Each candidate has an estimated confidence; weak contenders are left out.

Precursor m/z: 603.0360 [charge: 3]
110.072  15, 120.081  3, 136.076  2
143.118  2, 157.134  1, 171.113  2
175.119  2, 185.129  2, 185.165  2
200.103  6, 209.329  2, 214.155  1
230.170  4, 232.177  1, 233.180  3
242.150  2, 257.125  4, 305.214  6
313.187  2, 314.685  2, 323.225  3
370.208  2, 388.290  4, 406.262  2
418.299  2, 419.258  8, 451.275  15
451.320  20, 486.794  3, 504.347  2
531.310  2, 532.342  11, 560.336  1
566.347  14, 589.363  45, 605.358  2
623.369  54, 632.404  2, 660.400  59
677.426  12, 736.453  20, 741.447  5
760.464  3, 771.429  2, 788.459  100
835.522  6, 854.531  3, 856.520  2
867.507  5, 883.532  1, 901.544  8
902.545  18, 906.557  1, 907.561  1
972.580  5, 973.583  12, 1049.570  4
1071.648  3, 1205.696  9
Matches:
  (+304.21)-NIGAQLAVLGDK(+304.21) [0.99]
Mods: a TMTpro tag on the N-terminus and a TMTpro tag on K12; Formula: C68[13C]14H141N17[15N]4O23; Calculated mass: 1806.0860 Da; Matched intensity: 74%; Bonds covered: 11 of 11; Protein: BH3-interacting domain death agonist (BID, A0A9F5J8D4); Taxon: Python bivittatus; Residues whose order the peaks leave open: none
Peaks accounted for:
110.072  15 = none, 120.081  3 = none, 136.076  2 = none
143.118  2 = int(IG-CO), 157.134  1 = int(LA-CO), 171.113  2 = int(IG)
175.119  2 = none, 185.129  2 = int(LA), 185.165  2 = none
200.103  6 = int(AQ), 209.329  2 = none, 214.155  1 = int(QL-CO)
230.170  4 = none, 232.177  1 = none, 233.180  3 = none
242.150  2 = int(QL), 257.125  4 = int(GAQ), 305.214  6 = whole tag
313.187  2 = int(AQL), 314.685  2 = none, 323.225  3 = none
370.208  2 = int(IGAQ), 388.290  4 = none, 406.262  2 = none
418.299  2 = none, 419.258  8 = b1, 451.275  15 = none
451.320  20 = y1, 486.794  3 = none, 504.347  2 = a2
531.310  2 = none, 532.342  11 = b2, 560.336  1 = none
566.347  14 = y2, 589.363  45 = b3, 605.358  2 = y3-H2O
623.369  54 = y3, 632.404  2 = a4, 660.400  59 = b4
677.426  12 = none, 736.453  20 = y4, 741.447  5 = none
760.464  3 = a5, 771.429  2 = b5-NH3, 788.459  100 = b5
835.522  6 = y5, 854.531  3 = none, 856.520  2 = none
867.507  5 = none, 883.532  1 = b6-H2O, 901.544  8 = b6
902.545  18 = none, 906.557  1 = y6, 907.561  1 = none
972.580  5 = b7, 973.583  12 = none, 1049.570  4 = none
1071.648  3 = b8, 1205.696  9 = none

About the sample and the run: organism=Python bivittatus. Protein cleavage by trypsin. The instrument was Q Exactive HF-X. These are deconvoluted peaks, so an ion of higher charge, the precursor included, can appear at its 1+ m/z.